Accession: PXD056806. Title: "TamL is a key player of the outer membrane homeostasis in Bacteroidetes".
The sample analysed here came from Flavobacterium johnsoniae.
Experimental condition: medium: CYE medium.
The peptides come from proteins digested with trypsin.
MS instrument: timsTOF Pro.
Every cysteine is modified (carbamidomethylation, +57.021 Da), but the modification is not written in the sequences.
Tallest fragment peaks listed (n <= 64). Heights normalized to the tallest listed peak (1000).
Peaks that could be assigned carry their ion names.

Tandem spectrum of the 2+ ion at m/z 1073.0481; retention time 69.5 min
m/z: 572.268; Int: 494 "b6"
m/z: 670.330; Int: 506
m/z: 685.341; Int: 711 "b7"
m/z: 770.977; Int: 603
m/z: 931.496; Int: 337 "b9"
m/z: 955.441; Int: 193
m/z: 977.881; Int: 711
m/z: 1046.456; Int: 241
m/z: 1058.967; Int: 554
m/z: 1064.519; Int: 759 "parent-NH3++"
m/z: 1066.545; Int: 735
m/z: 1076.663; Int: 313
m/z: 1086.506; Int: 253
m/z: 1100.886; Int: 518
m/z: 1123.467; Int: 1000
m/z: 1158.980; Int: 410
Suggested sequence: SGGEIQLFVPAHLGYGSNGNK [0.60] / something unlisted [0.40]
Neutral mass: 2144.082 Da